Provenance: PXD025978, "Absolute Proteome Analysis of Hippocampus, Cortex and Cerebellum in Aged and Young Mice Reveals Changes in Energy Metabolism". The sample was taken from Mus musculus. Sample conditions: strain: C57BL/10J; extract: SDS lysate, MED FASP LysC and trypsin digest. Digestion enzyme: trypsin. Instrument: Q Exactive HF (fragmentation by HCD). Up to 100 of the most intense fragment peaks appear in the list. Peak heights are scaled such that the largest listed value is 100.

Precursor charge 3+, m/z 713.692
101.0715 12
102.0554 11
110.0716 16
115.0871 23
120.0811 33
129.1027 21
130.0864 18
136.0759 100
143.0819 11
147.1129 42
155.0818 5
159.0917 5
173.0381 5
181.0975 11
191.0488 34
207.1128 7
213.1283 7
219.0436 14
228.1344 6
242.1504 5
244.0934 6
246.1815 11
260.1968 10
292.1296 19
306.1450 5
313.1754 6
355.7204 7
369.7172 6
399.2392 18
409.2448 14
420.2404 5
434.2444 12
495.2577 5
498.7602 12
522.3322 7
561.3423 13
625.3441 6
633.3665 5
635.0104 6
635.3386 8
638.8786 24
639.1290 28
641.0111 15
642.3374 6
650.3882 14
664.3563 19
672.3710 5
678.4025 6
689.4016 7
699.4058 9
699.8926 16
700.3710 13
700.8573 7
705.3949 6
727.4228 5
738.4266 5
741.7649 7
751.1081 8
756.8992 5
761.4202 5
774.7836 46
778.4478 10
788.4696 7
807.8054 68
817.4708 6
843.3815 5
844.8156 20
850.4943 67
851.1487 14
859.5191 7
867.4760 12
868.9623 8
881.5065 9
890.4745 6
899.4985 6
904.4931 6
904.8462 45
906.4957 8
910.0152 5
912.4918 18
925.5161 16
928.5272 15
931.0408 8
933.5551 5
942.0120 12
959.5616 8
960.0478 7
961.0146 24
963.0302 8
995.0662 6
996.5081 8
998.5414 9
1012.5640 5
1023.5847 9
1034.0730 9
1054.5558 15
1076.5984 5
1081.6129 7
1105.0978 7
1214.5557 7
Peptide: DCPSGRLNLEEFQQLYVK
Chance of being right: 99%
Competing matches: n/a
Bonds covered: 11 of 17 | Protein: Visinin-like protein 1 (Vsnl1, P62761) | Protein positions: 37-54 | Species: Mus musculus | Observed mass: 2138.054 Da | Stretches of unproven order: D1-C2, S4-N8, L9-E10
Interpreted peaks: 101.0715 = imm(Q); 102.0554 = imm(E); 120.0811 = imm(F); 129.1027 = y(1)-H2O+; 130.0864 = y(1)-NH3+; 136.0759 = imm(Y); 147.1129 = y(1)+; 191.0488 = a(2)+; 219.0436 = b(2)+; 246.1815 = y(2)+; 409.2448 = y(3)+; 522.3322 = y(4)+; 625.3441 = internal-PSGRLN; 633.3665 = y(5)-NH3+; 641.0111 = y(16)+++; 650.3882 = y(5)+; 761.4202 = y(6)-NH3+; 778.4478 = y(6)+; 843.3815 = b(8)+; 912.4918 = y(15)++; 925.5161 = y(7)+; 961.0146 = y(16)++; 1054.5558 = y(8)+; 1214.5557 = b(11)+
Probable second peptide in the scan: AAYQVAALPRGSRVEIEAIAVQGPFIK (4+, m/z 714.41): 143.0819 = b(2)+; 260.1968 = y(2)+; 306.1450 = b(3)+; 561.3423 = y(5)+; 689.4016 = y(6)+; 788.4696 = y(7)+